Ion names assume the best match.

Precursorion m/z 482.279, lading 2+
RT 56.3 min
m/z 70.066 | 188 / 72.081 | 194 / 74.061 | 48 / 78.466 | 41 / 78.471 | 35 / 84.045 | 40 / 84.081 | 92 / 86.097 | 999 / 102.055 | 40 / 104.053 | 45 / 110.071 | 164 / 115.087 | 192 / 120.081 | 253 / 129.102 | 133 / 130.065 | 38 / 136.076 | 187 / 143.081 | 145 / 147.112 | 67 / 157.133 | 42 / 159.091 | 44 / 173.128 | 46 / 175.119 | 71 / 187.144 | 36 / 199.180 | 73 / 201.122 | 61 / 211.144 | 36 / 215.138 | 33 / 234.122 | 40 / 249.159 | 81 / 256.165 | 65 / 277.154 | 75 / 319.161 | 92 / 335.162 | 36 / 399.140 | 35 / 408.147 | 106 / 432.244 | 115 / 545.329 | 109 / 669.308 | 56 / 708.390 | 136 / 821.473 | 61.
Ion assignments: {"147.112": "y(1) +K", "319.161": "y(3) +GD", "432.244": "y(4) +L", "545.329": "y(5) +I", "708.390": "y(6) +Y", "821.473": "y(7) +L", "143.081": "b(2) +AA", "256.165": "b(3) +L", "129.102": "y(1)-H2O", "115.087": "a(2)", "249.159": "internal-LY-CO", "277.154": "internal-LY", "84.081": "imm. K-NH3", "86.097": "imm. L/I", "136.076": "imm. Y"}
Best hit: AALYILGDK (confidence 0.99)
PTMs: none; Elemental formula: C45H74N10O13; Calculated monoisotopic mass: 962.5437 Da; Share of listed intensity explained: 59%; Bond coverage: 6 of 8; Taxon: Homo sapiens; Observed mass: 962.543 Da; Order not fixed by the main ion series: G7-D8

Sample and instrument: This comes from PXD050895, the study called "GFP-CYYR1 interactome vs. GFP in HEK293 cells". Sampled organism(s): Homo sapiens. Experimental condition: strain: HEK293; material: cell lysate; extract: GFP-Trap affinity pull-down. Digested with trypsin. MS/MS on Q Exactive HF-X, fragmentation by HCD.